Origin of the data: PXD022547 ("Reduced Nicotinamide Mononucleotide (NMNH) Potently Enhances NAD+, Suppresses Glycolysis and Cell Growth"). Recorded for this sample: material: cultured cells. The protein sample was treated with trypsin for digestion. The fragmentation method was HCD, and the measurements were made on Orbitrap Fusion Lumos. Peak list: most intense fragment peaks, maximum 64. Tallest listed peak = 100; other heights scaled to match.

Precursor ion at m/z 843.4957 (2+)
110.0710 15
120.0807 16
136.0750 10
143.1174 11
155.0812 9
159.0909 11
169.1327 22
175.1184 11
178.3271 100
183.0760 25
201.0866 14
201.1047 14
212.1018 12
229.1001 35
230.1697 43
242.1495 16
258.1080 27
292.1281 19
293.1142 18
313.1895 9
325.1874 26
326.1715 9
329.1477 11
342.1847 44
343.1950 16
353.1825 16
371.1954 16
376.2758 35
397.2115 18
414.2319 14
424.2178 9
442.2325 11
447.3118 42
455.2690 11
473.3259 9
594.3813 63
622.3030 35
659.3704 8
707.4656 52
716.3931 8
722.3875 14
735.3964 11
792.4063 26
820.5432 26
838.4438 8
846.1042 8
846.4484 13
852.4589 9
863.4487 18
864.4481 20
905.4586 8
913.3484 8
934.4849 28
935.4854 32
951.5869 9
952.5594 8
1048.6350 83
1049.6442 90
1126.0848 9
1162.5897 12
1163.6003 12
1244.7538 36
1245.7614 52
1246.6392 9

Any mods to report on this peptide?
Yes, modified as follows: a TMT 6/10/11-plex tag on K14.

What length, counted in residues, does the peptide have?
14 amino acid residues.

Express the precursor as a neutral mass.
Neutral mass = 2 × (m/z − 1.00728) = 1684.977 Da.

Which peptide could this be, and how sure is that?
EAGLAPVPMIIFAK[TMT6plex]
Estimated probability: 99%

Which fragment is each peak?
{"y7 13C": 1049.6442, "y7": 1048.6350, "y3": 594.3813, "y4": 707.4656, "y9 13C": 1245.7614, "internal PMI": 342.1847, "whole tag": 230.1697, "y2": 447.3118, "y9": 1244.7538, "y1": 376.2758, "b3": 258.1080, "y5": 820.5432, "b2-H2O": 183.0760, "b4-H2O": 353.1825, "b4": 371.1954, "internal AGL": 242.1495, "a4": 343.1950, "immonium F": 120.0807, "b2": 201.0866, "a5": 414.2319, "internal PMII": 455.2690, "b8": 735.3964, "b5": 442.2325, "b5-H2O": 424.2178, "y6": 951.5869}

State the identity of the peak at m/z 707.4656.
m/z 707.4656: y4, the last 4 residues (IFAK), charge 1+.

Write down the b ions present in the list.
b2, b3, b4, b5 and b8.